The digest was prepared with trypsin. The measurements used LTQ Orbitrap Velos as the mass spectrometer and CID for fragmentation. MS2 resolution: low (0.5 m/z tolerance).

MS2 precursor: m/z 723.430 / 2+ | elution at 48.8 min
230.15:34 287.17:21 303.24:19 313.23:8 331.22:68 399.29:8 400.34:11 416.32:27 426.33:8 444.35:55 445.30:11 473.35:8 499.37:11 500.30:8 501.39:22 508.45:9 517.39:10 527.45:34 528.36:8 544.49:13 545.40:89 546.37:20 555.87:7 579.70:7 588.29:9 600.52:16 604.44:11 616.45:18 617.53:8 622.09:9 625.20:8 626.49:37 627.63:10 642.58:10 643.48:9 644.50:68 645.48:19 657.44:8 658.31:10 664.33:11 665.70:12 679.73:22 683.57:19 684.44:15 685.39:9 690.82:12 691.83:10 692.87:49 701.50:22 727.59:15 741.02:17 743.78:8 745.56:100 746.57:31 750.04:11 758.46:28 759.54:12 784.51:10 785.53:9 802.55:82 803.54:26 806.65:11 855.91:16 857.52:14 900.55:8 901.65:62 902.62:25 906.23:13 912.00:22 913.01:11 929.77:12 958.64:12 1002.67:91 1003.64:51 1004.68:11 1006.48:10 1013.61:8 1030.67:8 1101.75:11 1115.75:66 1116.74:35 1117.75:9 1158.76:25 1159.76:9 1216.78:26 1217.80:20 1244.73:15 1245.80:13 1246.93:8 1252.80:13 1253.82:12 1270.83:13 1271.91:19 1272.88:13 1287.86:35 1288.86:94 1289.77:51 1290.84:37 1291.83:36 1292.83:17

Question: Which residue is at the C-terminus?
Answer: Arginine (R).

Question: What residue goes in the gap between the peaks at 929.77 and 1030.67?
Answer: It works out to 100.90, which fits threonine (T) (residue mass 101.05).

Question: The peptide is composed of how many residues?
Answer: Residues: 12.

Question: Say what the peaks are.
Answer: 416.32: y4; 604.44: y6; 701.50: y7; 802.55: y8; 901.65: y9; 1002.67: y10; 1115.75: y11; 331.22: b1; 444.35: b2; 545.40: b3; 644.50: b4; 745.56: b5; 929.77: b7; 1030.67: b8; 1101.75: b9; 1158.76: b10; 1271.91: b11; 399.29: y4-NH3; 499.37: y5-H2O; 784.51: y8-H2O; 426.33: b2-H2O; 527.45: b3-H2O; 626.49: b4-H2O; 727.59: b5-H2O; 1013.61: b8-NH3; 616.45: a4; 517.39: y5 or a3; 445.30: b2 isotope; 528.36: b3-H2O isotope; 546.37: b3 isotope; 627.63: b4-H2O isotope; 645.48: b4 isotope; 746.57: b5 isotope; 803.54: y8 isotope; 902.62: y9 isotope; 1003.64: y10 isotope; 1116.74: y11 isotope; 1159.76: b10 isotope; 1272.88: b11 isotope

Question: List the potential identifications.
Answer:
1. [TMT6plex]-TLTVTPSTAGLR 99%